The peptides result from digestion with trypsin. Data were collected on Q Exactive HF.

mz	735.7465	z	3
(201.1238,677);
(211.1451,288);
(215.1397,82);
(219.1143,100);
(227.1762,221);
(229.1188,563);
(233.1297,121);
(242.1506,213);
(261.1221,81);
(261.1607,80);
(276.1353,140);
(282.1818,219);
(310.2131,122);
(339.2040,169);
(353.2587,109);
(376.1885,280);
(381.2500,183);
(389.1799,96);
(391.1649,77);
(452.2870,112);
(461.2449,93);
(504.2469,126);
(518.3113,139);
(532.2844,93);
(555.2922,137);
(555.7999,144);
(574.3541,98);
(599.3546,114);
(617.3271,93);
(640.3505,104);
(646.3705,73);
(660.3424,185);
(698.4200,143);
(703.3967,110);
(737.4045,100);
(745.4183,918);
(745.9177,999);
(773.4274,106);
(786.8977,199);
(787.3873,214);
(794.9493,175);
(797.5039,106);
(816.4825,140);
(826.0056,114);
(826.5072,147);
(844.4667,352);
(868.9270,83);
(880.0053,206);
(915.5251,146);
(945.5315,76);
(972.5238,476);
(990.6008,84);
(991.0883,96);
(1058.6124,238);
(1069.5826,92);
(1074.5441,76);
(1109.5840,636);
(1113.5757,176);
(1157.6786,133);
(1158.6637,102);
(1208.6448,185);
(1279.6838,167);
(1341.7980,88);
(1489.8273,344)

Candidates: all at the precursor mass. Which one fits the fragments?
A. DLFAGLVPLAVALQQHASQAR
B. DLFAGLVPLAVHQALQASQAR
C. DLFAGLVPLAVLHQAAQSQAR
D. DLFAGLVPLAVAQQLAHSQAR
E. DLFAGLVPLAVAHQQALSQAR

Option: B; peptide: DLFAGLVPLAVHQALQASQAR. Matched b and y ion counts: 16 for A, 20 for B, 16 for C, 15 for D and 16 for E.

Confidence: 99%
Matched peaks:
745.9177: y14^2+ 13C
745.4183: y14^2+
201.1238: a2
1109.5840: y10
229.1188: b2
972.5238: y9
844.4667: y8
1489.8273: y14
211.1451: internal-PL
376.1885: b3
282.1818: internal-PLA
242.1506: internal-LQ
880.0053: y17^2+
660.3424: y6
1208.6448: y11
381.2500: internal-VPLA
794.9493: y15^2+
1279.6838: y12
915.5251: y18^2+
276.1353: internal-FAG
518.3113: internal-PLAVH
555.2922: y10^2+
504.2469: b5
310.2131: internal-LVP
773.4274: y7
640.3505: y12^2+
219.1143: internal-FA
532.2844: y5
617.3271: b6
461.2449: y4
261.1607: internal-LF
646.3705: internal-PLAVHQ